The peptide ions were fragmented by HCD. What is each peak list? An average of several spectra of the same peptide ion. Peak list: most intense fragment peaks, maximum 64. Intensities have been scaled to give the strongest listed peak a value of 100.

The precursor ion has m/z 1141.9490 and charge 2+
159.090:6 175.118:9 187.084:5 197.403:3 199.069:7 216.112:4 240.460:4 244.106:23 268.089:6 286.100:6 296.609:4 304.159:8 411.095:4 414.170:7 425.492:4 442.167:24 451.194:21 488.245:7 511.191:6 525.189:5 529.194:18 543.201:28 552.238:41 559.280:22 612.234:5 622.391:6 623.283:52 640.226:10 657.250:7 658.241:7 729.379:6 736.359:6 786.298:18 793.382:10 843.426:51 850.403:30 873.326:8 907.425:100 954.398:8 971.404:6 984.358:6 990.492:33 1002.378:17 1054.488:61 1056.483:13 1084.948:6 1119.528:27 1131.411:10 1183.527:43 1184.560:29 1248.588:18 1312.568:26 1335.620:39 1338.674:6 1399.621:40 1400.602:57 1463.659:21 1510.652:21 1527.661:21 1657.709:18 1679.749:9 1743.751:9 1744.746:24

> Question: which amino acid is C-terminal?
Arginine (R).

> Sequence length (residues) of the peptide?
The peptide has 20 residues.

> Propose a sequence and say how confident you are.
{"GWS[+79.9663]ESEQSEEFGGGIATM[+15.9949]ER": "fairly confident, 90%", "GWSES[+79.9663]EQSEEFGGGIATM[+15.9949]ER": "doubtful, 10%"}
The fragments leave the site open.

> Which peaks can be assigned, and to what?
159.09 = immonium W, 175.12 = y1, 216.11 = a2, 244.11 = b2, 304.16 = y2, 442.17 = b4-H3PO4, 451.19 = y3, 488.25 = y4-CH4SO, 529.19 = b5-H3PO4, 552.24 = y4, 559.28 = y5-CH4SO, 623.28 = y5, 658.24 = b6-H3PO4, 729.38 = y7-CH4SO, 736.36 = y6, 786.30 = b7-H3PO4, 793.38 = y7, 843.43 = y9-CH4SO, 850.40 = y8, 873.33 = b8-H3PO4, 907.43 = y9, 971.40 = y18-H3PO4++, 990.49 = y10-CH4SO, 1002.38 = b9-H3PO4, 1054.49 = y10, 1119.53 = y11-CH4SO, 1131.41 = b10-H3PO4, 1183.53 = y11, 1248.59 = y12-CH4SO, 1312.57 = y12, 1335.62 = y13-CH4SO, 1399.62 = y13, 1400.60 = y13 13C, 1463.66 = y14-CH4SO, 1510.65 = y14-NH3, 1527.66 = y14, 1679.75 = y16-CH4SO, 1743.75 = y16

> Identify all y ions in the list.
y1, y2, y3, y4, y5, y6, y7, y8, y9, y10, y11, y12, y13, y14 and y16.

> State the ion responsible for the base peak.
m/z 907.425 represents y9, namely the last 9 residues (GGGIATMER), charge 1+.